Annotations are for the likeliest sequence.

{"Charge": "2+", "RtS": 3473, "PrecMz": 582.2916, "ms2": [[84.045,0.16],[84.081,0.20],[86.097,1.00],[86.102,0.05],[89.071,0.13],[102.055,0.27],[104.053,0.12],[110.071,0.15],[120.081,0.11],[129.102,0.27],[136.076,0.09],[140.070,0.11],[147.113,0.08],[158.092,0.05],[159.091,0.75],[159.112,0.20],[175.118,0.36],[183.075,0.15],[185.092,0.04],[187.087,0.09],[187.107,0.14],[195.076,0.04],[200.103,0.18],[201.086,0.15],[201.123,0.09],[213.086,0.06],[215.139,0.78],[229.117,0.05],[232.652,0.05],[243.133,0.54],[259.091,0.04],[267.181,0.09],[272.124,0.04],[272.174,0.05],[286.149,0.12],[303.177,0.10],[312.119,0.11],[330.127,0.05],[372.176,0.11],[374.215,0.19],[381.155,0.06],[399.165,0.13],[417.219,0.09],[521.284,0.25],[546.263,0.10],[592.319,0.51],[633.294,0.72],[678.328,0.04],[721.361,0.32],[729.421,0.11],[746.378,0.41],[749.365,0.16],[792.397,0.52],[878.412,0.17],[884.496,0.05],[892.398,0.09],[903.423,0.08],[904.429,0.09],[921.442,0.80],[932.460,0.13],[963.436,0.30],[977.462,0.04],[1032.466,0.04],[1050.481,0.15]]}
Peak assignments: 86.097: immonium L/I; 921.442: y_8; 215.139: a_2; 243.133: b_2; 792.397: y_7; 592.319: y_5; 175.118: y_1; 721.361: y_6; 102.055: immonium E; 521.284: y_4; 374.215: y_3; 200.103: int. AQ; 84.045: immonium E-H2O; 201.086: int. EA; 183.075: int. EA-H2O; 1050.481: y_9; 286.149: y_2-NH3; 372.176: b_3; 120.081: immonium F; 312.119: int. EEA-H2O; 303.177: y_2; 904.429: y_8-H2O iso1; 903.423: y_8-H2O; 330.127: int. EEA; 158.092: y_1-NH3; 259.091: int. EE; 1032.466: y_9-H2O; 272.124: int. AEA
What it could be: {"LEEAEAFAQR": "strong"}
Backbone bonds with an ion: 9 of 9 | Protein's organism: Mytilus edulis

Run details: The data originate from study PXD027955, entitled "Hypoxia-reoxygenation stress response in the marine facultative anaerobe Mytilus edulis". The sample originates from Mytilus edulis. Experimental condition: material: digestive gland mitochondria; extract: phosphoprotein enrichment; treatment: hypoxia-reoxygenation (10 min anoxia, 15 min reoxygenation). Protease used: trypsin. Instrument = Q Exactive.